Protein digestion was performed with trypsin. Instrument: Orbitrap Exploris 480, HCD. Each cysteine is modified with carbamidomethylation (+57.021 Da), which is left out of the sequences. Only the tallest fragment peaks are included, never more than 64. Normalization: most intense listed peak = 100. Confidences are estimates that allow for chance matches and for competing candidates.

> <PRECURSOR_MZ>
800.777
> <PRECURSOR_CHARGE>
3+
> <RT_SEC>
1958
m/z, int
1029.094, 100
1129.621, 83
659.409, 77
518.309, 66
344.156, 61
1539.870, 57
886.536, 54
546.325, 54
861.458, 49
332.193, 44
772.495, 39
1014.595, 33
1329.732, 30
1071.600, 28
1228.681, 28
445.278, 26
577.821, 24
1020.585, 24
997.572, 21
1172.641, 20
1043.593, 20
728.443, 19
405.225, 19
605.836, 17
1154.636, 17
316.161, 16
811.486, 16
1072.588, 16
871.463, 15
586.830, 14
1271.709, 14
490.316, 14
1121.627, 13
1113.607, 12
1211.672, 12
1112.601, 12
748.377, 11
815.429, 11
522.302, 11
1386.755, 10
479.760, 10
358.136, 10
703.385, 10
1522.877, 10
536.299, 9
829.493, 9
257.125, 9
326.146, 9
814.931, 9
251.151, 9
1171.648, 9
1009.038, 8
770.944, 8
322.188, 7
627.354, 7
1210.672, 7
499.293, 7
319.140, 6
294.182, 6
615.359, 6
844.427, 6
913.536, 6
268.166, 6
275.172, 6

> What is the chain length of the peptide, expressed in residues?
Length: 23 residues.

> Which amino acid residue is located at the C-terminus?
The residue is lysine (K).

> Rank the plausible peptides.
SAGQPVAHLPITVDQNLLTLGQK
Probability correct: 0.99

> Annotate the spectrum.
251.151 = int. HL | 257.125 = int. AGQ | 268.166 = int. PVA | 275.172 = y2 | 316.161 = a4 | 322.188 = int. AHL | 326.146 = b4-H2O | 332.193 = y3 | 344.156 = b4 | 358.136 = int. DQN | 405.225 = int. PVAH | 445.278 = y4 | 479.760 = b10++ | 499.293 = y9-NH3++ | 518.309 = int. PVAHL | 536.299 = b11++ | 546.325 = y5 | 577.821 = b12-H2O++ | 586.830 = b12++ | 605.836 = y11-H2O++ | 615.359 = int. PVAHLP | 627.354 = b13-H2O++ | 659.409 = y6 | 748.377 = b8 | 772.495 = y7 | 814.931 = b16++ | 815.429 = b16++ M+1 | 844.427 = b9-NH3 | 861.458 = b9 | 871.463 = b17++ | 886.536 = y8 | 997.572 = y9-NH3 | 1014.595 = y9 | 1020.585 = y19-NH3++ | 1029.094 = y19++ | 1043.593 = a11 | 1071.600 = b11 | 1112.601 = y10-NH3 | 1113.607 = y10-NH3 M+1 | 1121.627 = y21++ | 1129.621 = y10 | 1154.636 = b12-H2O | 1172.641 = b12 | 1210.672 = y11-H2O | 1211.672 = y11-NH3 | 1228.681 = y11 | 1271.709 = b13 | 1329.732 = y12 | 1386.755 = b14 | 1539.870 = y14

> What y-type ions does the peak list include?
y2, y3, y4, y5, y6, y7, y8, y9, y10, y11, y12, y14, y19 and y21.

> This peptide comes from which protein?
Cytochrome c family protein (MXAN_6082, Q1CZF6), residues 80 to 102.

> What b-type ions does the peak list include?
b4, b8, b9, b10, b11, b12, b13, b14, b16 and b17.

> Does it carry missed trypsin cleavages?
No.